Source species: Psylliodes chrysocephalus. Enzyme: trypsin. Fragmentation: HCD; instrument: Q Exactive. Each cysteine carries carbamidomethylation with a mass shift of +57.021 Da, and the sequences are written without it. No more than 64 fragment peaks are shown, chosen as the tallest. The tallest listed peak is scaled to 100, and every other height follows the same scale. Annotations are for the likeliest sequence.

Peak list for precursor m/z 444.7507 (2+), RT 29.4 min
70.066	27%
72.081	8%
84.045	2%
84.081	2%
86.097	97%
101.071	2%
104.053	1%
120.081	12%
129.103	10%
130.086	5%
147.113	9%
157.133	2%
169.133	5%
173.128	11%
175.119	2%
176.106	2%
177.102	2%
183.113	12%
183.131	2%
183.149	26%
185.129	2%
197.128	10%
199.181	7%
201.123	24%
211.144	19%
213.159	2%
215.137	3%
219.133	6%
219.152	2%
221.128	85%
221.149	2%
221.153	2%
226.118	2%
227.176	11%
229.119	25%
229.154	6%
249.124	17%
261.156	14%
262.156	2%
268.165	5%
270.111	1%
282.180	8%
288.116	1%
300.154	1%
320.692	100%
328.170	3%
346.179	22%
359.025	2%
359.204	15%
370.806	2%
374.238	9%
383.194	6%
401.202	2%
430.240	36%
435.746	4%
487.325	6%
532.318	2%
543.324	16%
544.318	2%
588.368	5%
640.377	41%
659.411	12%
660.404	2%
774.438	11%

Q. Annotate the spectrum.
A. imm. P 70.066, imm. L/I 86.097, imm. F 120.081, int LA-28 157.133, y1 175.119, int PL-28 183.149, int LA 185.129, int PL 211.144, a2 221.128, b2 249.124, int PLA 282.180, y6^2 320.692, b3 346.179, y3 359.204, y4 430.240, precursor-18^2 435.746, y5 543.324, y6 640.377

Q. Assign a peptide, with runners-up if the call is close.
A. TFPLAPSR (near certain)